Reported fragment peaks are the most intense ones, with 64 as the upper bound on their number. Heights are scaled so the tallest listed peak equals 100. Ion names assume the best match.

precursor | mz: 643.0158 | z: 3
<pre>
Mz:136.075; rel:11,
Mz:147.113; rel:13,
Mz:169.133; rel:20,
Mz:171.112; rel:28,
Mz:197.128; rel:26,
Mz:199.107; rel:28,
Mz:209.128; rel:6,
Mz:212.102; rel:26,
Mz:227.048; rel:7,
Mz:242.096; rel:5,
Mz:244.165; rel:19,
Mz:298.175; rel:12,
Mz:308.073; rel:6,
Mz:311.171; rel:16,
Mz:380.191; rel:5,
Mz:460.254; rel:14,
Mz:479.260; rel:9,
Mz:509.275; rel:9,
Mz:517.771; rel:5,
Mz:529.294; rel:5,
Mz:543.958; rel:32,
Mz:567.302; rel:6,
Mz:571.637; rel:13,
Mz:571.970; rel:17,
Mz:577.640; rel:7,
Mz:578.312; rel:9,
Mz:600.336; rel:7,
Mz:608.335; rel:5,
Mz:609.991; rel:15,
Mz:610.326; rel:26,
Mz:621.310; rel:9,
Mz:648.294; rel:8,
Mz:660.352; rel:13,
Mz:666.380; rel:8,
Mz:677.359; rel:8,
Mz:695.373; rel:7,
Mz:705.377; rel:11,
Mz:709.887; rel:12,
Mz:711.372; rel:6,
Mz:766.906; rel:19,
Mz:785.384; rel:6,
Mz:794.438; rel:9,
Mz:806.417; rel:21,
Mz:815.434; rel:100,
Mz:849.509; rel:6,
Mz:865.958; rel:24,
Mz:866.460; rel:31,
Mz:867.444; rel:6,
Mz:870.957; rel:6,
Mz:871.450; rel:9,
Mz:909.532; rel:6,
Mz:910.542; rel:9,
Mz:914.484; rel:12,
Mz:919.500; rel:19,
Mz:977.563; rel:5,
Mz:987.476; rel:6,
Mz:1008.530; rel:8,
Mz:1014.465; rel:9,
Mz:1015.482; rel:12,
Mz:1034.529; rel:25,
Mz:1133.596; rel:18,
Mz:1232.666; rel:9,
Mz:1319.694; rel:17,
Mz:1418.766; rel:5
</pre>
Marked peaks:
y(1) +K 147.113
y(5) 705.377
y(6) +T 806.417
y(7) +L 919.500
y(7)++ 460.254
y(8) +D 1034.529
y(8)++ 517.771
y(9) +V 1133.596
y(9)++ 567.302
y(10) +V 1232.666
y(11) +S 1319.694
y(11)++ 660.352
y(12) +V 1418.766
y(12)++ 709.887
y(13)++ +N 766.906
y(14)++ +P 815.434
y(14)+++ 543.958
y(15)++ +T 865.958
y(15)+++ 577.640
y(16)++ +P 914.484
y(16)+++ 609.991
b(2) +VP 197.128
b(3) +T 298.175
b(5) +PN 509.275
b(6) +V 608.335
b(7) +S 695.373
b(8) +V 794.438
b(10) +VD 1008.530
b(7)-H2O 677.359
a(2) 169.133
int(PT-CO) 171.112
int(PT) 199.107
int(PN) 212.102
int(PNV) 311.171
y(16)+++ M+1 610.326
y(15)++ M+1 866.460
Peptide: VPTPNVSVVDLTC[Carbamidomethyl]RLEK (prob. 0.99)
Chemical formula: C83H143N23O27S
Share of listed intensity explained: 74%
Bonds covered: 13 of 16
Measured neutral mass: 1926.026 Da
Order not fixed by the main ion series: C13-E16

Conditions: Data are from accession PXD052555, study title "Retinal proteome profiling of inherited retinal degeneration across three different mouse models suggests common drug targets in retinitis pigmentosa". organism=Mus musculus. Retinal proteomes of inherited retinal degeneration mouse models were compared with age- and sex-matched wild-type mice to find shared disease pathways and possible drug targets in retinitis pigmentosa. This set holds the rd10 cohort reared in darkness to postnatal day 28, then moved to cyclic light and sampled at postnatal day 38, with 6 rd10 and 6 wild-type retinas analysed by data-dependent acquisition. Recorded for this sample: material: retina; genotype: Pde6b rd10 homozygous; health: retinitis pigmentosa model; time: postnatal day 38; setting: dark rearing to postnatal day 28, then cyclic light rearing for 9 days; sex: male. Digestion of the proteins employed trypsin. Mass spectrometer Q Exactive, fragmentation HCD.